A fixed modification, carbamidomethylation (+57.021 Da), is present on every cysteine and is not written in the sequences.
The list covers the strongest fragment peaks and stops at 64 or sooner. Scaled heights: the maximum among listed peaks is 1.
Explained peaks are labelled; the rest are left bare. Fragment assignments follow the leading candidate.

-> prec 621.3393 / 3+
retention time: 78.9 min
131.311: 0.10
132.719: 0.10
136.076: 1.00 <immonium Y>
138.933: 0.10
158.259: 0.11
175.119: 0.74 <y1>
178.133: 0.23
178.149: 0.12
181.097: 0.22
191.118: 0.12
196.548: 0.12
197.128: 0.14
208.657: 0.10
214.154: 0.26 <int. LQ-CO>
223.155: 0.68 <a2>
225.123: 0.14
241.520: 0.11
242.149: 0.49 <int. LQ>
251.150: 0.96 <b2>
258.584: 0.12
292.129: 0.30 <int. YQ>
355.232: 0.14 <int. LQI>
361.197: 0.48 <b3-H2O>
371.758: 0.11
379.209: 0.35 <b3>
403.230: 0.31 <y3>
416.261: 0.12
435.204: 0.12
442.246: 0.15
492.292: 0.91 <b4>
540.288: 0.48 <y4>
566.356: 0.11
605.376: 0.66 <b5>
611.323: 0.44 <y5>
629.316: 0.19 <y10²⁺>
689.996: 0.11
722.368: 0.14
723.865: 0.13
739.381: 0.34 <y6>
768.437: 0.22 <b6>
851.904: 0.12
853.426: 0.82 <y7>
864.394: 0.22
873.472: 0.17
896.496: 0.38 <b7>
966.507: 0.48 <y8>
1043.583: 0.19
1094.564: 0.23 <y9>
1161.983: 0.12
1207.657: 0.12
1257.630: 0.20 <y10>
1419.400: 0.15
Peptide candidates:
1. HLQIIYQINQAHLDR: 0.99
Modifications: none
Molecular formula: C83H132N26O23
Monoisotopic mass: 1860.9959 Da
Precursor error: +0.1 ppm
Explained intensity: 74%
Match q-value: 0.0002
From protein: Alpha-1,4 glucan phosphorylase (PYGL, A0A671WE08)
Position in protein: 398-412
Species: Sparus aurata
Residues the ladder does not order: H1-L2, L13-D14

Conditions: The sample under study is from Sparus aurata. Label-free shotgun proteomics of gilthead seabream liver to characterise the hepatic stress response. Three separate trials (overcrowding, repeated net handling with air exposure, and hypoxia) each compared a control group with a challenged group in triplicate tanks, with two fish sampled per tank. Cleaved with trypsin. The instrument in this experiment was Q Exactive.